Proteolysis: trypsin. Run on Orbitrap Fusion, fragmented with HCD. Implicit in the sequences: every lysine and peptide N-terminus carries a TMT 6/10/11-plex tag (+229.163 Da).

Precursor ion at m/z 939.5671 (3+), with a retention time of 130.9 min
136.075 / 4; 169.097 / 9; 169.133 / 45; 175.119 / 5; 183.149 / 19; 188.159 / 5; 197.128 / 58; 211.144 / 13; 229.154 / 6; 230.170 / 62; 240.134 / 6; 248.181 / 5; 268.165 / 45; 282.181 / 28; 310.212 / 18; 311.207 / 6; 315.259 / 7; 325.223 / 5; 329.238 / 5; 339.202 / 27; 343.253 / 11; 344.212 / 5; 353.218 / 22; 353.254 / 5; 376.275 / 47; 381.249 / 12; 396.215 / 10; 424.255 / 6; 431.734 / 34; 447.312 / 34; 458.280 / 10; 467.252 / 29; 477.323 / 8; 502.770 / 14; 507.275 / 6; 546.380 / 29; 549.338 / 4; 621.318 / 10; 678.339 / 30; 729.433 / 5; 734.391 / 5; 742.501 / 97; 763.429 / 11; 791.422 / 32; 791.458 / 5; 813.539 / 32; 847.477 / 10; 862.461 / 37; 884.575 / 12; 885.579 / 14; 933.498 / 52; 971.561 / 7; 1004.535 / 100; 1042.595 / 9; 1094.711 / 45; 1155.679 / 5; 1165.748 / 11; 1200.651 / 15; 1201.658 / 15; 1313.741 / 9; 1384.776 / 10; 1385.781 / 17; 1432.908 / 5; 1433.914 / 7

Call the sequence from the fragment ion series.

With m/z 939.5671 and charge 3+, the precursor has a neutral mass of 2815.679 Da.

y series, C-terminal residue first, counted from water plus a proton (19.018):
y1 376.275: +357.257 = K(+229.16)
y2 447.312: +71.037 = A
y3 546.380: +99.068 = V
y5 742.501: +196.121 = tentatively P + V, order unknown
y6 813.539: +71.038 = A
y7 884.575: +71.036 = A
y9 1094.711: +210.136 = tentatively L/I + P, order unknown
y10 1165.748: +71.037 = A
y ion 1432.908: +267.160 = an unresolved gap
Last y ion to MH+: 1383.78 = an unresolved gap

b ladder, read from the N-terminal end, beginning with a proton (1.007):
b1 344.212: +343.205 = N with the terminal +229.16
b2 507.275: +163.063 = Y
b3 621.318: +114.043 = N
b4 678.339: +57.021 = G
b5 791.422: +113.083 = L/I
b6 862.461: +71.039 = A
b7 933.498: +71.037 = A
b8 1004.535: +71.037 = A
b10 1200.651: +196.116 = tentatively P + V, order unknown
b11 1313.741: +113.090 = L/I
b12 1384.776: +71.035 = A

Reading, N- to C-terminus: NYNGLAAA[gap 196.116]LA[gap 267.160]A[gap 210.136]AA[gap 196.121]VAK (unresolved stretches are given as masses). I and L are not distinguished.

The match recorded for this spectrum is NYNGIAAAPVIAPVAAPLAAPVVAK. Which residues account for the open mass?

196.116: PV, 196.121 by calculation
267.160: PVA, 267.158 by calculation
210.136: PL, 210.137 by calculation
196.121: PV, 196.121 by calculation
The whole peptide comes to 2815.673 Da, against 2815.679 measured.

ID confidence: firm
Identified fragments: 136.08 imm. Y, 169.10 AP internal, 169.13 PV-CO internal, 183.15 PL-CO internal, 197.13 PV internal, 211.14 PL internal, 230.17 cleaved tag, 240.13 AAP internal, 268.17 APV internal, 282.18 IAP internal, 310.21 PVI internal, 339.20 AAPV internal, 344.21 b1+, 353.22 AAPL internal, 376.28 y1+, 381.25 APVI internal, 447.31 y2+, 507.28 b2+, 546.38 y3+, 549.34 PVAAPL internal, 621.32 b3+, 678.34 b4+, 742.50 y5+, 763.43 a5+, 791.42 b5+, 813.54 y6+, 862.46 b6+, 884.58 y7+, 885.58 y7+ isotope, 933.50 b7+, 1004.54 b8+, 1094.71 y9+, 1165.75 y10+, 1200.65 b10+, 1201.66 b10+ isotope, 1313.74 b11+, 1384.78 b12+, 1432.91 y13+, 1433.91 y13+ isotope